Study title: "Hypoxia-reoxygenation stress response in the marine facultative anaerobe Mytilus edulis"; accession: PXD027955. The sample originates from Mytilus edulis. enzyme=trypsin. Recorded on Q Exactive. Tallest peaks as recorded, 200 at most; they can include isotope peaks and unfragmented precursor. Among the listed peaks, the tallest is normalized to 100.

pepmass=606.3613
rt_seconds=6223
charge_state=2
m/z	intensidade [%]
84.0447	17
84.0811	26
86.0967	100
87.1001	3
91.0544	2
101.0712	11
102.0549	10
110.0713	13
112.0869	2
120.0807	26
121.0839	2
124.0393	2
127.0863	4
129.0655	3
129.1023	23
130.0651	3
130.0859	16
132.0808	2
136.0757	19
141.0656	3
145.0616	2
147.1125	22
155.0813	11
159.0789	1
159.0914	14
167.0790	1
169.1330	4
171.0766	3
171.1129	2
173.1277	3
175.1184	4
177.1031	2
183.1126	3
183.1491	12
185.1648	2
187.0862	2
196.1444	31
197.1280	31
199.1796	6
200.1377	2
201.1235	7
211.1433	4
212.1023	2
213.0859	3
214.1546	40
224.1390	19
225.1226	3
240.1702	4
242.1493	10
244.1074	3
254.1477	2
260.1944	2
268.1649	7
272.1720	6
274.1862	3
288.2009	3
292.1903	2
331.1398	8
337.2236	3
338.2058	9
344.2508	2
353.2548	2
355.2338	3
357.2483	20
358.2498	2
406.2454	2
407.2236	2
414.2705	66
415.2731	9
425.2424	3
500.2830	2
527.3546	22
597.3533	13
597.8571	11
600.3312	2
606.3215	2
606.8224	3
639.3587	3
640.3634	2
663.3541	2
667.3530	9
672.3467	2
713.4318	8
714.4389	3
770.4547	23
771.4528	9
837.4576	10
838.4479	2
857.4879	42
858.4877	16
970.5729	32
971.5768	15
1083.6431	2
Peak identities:
147.11	y1
260.19	y2
357.25	y3
414.27	y4
527.35	y5
713.43	y6
770.45	y7
857.49	y8
970.57	y9
1083.64	y10
242.15	b2
355.23	b3
129.10	y1-H2O
130.09	y1-NH3
224.14	b2-H2O
225.12	b2-NH3
337.22	b3-H2O
338.21	b3-NH3
425.24	b4-NH3
667.35	b6-H2O
837.46	b8-H2O
838.45	b8-NH3
101.07	a1
214.15	a2
597.35	precursor-H2O++
127.09	internal GP-CO
145.06	internal SG
155.08	internal GP
171.11	internal IG
173.13	internal LS-CO
183.11	internal LS-H2O
183.15	internal PI-CO
201.12	internal LS
211.14	internal PI
244.11	internal GW
268.16	internal IGP
331.14	internal SGW
84.04	imm. Q-NH3
84.08	imm. K-NH3
86.10	imm. L/I
159.09	imm. W
87.10	imm. L/I isotope
358.25	y3 isotope
415.27	y4 isotope
597.86	precursor-H2O++ isotope
714.44	y6 isotope
771.45	y7 isotope
858.49	y8 isotope
971.58	y9 isotope
Top candidate: QLLSGWIGPIK [firm, 99%]
Modifications: none
Formula: C58H94N14O14
Calculated monoisotopic mass: 1210.7074 Da
Bonds covered: 10 of 10
Order not shown by the fragments: none